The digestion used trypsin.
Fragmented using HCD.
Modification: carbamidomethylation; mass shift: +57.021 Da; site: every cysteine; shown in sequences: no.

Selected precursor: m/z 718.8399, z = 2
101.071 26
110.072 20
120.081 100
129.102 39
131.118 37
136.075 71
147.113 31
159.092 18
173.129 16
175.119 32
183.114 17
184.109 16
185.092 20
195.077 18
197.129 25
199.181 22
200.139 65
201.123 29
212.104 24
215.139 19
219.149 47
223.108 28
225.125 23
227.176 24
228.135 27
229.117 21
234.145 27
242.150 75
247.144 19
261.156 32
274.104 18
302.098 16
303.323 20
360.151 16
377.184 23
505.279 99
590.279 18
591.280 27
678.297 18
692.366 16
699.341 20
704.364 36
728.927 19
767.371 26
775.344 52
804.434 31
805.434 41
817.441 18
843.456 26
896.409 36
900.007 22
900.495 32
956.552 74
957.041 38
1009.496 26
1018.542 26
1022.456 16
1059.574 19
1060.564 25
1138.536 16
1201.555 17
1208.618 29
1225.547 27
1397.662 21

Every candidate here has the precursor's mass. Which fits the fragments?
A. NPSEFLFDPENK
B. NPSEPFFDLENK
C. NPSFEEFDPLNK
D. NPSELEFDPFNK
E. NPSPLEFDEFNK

D
Series b and y, matched ions: 5 for A, 5 for B, 4 for C, 8 for D and 4 for E.

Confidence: 0.99
Explained peaks:
mz,ion
120.081,immonium F
129.102,y1-H2O
147.113,y1
184.109,a2
195.077,b2-NH3
212.104,b2
261.156,y2
505.279,y4
767.371,y6
896.409,y7
1009.496,y8
1138.536,y9